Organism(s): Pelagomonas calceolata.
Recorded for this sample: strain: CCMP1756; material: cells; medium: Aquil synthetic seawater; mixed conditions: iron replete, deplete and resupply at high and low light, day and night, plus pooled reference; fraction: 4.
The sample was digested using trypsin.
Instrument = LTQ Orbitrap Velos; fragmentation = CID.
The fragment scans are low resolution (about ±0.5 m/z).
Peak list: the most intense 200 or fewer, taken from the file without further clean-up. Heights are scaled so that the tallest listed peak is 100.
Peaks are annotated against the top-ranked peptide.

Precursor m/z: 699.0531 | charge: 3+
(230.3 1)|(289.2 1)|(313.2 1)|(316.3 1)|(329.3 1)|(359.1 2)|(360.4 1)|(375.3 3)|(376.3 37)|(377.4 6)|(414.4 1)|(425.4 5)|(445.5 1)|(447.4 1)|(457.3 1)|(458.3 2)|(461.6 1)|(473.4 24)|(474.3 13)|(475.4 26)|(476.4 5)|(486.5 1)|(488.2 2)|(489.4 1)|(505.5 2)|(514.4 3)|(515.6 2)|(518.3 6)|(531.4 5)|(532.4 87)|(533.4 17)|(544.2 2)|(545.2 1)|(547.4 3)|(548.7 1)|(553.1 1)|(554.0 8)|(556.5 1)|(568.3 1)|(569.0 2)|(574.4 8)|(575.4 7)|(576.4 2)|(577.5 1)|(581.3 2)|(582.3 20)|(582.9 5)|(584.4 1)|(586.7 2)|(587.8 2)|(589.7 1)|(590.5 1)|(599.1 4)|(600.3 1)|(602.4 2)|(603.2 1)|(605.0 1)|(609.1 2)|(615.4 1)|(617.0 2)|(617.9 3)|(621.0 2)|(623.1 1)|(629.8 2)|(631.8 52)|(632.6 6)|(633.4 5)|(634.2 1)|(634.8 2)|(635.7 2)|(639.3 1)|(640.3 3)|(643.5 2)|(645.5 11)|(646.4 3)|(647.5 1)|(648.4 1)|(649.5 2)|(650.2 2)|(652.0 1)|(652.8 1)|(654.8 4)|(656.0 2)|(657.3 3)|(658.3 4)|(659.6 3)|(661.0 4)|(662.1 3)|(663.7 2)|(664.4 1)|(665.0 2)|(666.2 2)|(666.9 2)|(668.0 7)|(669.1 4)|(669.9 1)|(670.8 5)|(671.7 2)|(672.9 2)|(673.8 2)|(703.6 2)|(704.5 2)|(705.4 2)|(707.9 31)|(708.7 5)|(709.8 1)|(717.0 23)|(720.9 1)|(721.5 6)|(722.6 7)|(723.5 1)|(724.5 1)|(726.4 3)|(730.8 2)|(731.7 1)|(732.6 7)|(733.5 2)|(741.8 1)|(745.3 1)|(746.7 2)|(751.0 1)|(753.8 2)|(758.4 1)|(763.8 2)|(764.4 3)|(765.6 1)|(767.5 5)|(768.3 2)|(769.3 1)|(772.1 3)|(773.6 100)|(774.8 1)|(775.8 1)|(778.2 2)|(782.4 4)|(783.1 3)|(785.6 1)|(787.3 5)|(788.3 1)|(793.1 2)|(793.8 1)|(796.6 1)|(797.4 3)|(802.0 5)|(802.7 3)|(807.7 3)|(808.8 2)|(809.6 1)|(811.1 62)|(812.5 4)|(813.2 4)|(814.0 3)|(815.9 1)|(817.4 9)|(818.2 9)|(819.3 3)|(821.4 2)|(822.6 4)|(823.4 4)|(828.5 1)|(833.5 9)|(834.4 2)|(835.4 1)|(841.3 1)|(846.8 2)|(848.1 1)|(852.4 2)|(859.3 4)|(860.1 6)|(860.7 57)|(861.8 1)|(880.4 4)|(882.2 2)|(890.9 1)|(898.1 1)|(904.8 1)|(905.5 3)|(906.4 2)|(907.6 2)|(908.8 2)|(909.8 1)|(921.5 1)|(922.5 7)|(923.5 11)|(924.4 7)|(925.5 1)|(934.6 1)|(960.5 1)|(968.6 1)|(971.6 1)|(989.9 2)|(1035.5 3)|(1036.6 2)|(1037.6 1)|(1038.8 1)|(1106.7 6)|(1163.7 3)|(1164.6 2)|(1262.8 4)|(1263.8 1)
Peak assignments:
- 376.3: y(1)
- 377.4: y(1) isotope
- 475.4: y(2)
- 476.4: y(2) isotope
- 514.4: y(3)-H2O
- 532.4: y(3)
- 533.4: y(3) isotope
- 547.4: b(2)
- 582.3: b(9)^2+
- 631.8: b(10)^2+
- 645.5: y(4)
- 646.4: y(4) isotope
- 717.0: b(12)-H2O^2+
- 732.6: y(5)
- 733.5: y(5) isotope
- 764.4: b(4)
- 765.6: b(4) isotope
- 773.6: b(13)-H2O^2+
- 811.1: b(14)^2+
- 833.5: y(6)
- 834.4: y(6) isotope
- 860.7: b(15)^2+
- 922.5: b(6)
- 1035.5: b(7)
- 1036.6: b(7) isotope
First choice: (tmt)-WMC(cam)GSALAGVTSLGVK(tmt) [near certain]
PTMs: a TMT 6/10/11-plex tag on the N-terminus, carbamidomethylation on C3 and a TMT 6/10/11-plex tag on K16
Chemical formula: C87[13C]8H157N21[15N]2O25S2
Error: +0.2 ppm
Explained intensity: 53%
Bonds covered: 11 of 15
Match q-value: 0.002
Protein's organism: Pelagomonas calceolata
Measured neutral mass: 2094.137 Da
Residues whose order the peaks leave open: W1-M2, C3-G4, S5-A6, A8-G9